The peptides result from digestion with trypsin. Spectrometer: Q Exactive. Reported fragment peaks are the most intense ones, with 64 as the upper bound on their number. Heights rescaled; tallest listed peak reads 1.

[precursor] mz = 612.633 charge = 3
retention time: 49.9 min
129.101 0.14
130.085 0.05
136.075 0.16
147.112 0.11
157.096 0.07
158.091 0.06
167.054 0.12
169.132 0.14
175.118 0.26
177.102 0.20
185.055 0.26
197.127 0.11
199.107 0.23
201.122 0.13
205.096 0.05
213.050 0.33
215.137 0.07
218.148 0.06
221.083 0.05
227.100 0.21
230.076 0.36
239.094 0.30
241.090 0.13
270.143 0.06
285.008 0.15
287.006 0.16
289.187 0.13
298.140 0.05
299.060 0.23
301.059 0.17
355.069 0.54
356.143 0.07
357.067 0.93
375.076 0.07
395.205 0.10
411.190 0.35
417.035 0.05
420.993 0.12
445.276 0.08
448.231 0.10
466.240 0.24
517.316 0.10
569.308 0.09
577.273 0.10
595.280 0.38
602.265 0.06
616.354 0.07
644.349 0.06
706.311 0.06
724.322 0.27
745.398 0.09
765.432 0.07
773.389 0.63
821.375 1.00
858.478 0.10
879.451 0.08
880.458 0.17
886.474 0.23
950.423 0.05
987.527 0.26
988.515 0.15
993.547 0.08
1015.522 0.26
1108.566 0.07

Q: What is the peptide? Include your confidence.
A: GFSRPVELEPEEAGYR [0.99]

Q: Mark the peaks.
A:
ion	m/z
Imm-Y	136.075
y1-NH3	158.091
y1	175.118
a2	177.102
b2	205.096
y5^2	298.140
int EPE	356.143
y3	395.205
y7^2	411.190
b4	448.231
y4	466.240
y5-H2O	577.273
y5	595.280
a6	616.354
b6	644.349
y6-H2O	706.311
y6	724.322
a7	745.398
b7	773.389
y7	821.375
a8	858.478
b8	886.474
y8	950.423
a9	987.527
b9	1015.522

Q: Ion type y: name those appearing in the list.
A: y1, y3, y4, y5, y6, y7 and y8.

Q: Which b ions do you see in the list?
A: b2, b4, b6, b7, b8 and b9.

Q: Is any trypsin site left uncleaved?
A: None present.